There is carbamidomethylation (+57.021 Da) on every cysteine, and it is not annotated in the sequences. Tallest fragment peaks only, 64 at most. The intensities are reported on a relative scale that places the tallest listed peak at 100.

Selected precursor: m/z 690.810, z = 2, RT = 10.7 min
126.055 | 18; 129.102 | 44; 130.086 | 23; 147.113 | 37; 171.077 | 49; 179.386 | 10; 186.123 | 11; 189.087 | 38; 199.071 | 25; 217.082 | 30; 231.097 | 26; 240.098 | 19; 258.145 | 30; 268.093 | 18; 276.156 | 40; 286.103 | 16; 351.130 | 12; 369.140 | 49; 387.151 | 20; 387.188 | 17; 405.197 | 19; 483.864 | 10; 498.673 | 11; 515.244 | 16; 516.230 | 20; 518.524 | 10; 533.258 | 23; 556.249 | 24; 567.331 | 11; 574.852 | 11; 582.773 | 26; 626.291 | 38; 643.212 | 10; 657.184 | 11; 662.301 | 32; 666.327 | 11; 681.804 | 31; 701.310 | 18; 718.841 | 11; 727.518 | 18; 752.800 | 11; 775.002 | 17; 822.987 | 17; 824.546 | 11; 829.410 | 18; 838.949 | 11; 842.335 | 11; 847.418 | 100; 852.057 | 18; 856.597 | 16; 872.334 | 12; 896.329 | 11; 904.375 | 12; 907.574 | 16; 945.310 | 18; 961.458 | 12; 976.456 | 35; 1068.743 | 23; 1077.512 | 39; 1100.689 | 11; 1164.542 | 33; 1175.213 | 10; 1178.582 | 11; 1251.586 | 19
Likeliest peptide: ESSTEGKEQEEK (0.99)
Modifications: none | Formula: C54H89N15O27 | Matched intensity: 60% | From protein: Matrin-3 (MATR3, P43243)
Peak labels: y1-H2O at 129.102 | y1-NH3 at 130.086 | y1 at 147.113 | internal GK at 186.123 | a2 at 189.087 | b2-H2O at 199.071 | b2 at 217.082 | internal TE at 231.097 | y2-H2O at 258.145 | y2 at 276.156 | b3-H2O at 286.103 | b4-H2O at 387.151 | y3-H2O at 387.188 | y3 at 405.197 | y4-H2O at 515.244 | y4-NH3 at 516.230 | y4 at 533.258 | y10 2+ at 582.773 | y11 2+ at 626.291 | y5 at 662.301 | prec-H2O 2+ at 681.804 | b7-H2O at 701.310 | y7-H2O at 829.410 | y7 at 847.418 | y8 at 976.456 | y9 at 1077.512 | y10 at 1164.542 | y11 at 1251.586

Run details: Sample source (organism): Homo sapiens. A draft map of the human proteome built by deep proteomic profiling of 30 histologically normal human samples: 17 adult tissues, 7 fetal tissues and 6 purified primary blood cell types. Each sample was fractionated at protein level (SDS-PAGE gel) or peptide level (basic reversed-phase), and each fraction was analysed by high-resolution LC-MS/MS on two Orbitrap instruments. Fragmentation was carried out by HCD.